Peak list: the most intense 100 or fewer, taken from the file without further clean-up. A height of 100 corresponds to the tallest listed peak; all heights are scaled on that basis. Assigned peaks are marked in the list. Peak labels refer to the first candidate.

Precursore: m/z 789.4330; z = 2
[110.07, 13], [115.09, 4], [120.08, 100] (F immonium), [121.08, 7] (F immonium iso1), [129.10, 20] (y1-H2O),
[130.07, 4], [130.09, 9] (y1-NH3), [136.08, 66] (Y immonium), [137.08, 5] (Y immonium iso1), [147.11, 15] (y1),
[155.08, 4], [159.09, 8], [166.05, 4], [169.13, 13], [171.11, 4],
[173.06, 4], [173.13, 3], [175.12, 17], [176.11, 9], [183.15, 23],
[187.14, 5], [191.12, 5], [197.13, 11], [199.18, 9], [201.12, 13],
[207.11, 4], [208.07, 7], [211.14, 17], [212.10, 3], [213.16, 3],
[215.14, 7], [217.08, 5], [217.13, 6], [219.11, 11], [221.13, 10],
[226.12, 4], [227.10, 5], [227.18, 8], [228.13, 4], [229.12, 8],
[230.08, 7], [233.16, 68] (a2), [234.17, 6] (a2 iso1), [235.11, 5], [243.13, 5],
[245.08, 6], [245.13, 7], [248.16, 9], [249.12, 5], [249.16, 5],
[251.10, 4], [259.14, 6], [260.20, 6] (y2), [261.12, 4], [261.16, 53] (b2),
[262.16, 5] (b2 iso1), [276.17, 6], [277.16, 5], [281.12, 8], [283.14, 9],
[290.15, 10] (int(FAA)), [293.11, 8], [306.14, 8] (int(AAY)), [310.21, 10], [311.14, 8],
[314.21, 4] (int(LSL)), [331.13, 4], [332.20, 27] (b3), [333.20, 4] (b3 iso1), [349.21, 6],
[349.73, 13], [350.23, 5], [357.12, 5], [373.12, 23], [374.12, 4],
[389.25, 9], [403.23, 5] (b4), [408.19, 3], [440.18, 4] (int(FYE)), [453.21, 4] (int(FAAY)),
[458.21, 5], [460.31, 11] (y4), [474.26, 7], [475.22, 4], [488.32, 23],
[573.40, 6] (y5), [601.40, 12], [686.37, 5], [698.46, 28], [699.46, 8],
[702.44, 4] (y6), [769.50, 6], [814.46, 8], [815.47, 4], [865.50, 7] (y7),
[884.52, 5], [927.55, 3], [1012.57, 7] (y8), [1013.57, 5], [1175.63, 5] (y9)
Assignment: LFAAYFYELSLLK
Estimated confidence: 99%
Modified residues: none; Chemical formula: C80H116N14O19; Calculated monoisotopic mass: 1576.8541 Da; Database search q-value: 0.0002; Neutral mass: 1576.851 Da

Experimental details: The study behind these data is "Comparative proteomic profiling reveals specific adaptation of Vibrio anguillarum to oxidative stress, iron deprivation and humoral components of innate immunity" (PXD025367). Cultures in LB with 2% salt (LBs20) at 25°C harvested at several OD600 values or grown in M9va with salmon serum; pellet and secretome separated, bead homogenization, TCA precipitation, trypsin digestion, nanoLC-MS/MS on Ultimate 3000 with Q Exactive. Conditions of this sample: organism: Vibrio anguillarum. Peptides were produced with trypsin as the protease. Instrument used: Q Exactive. Fragmentation used: HCD.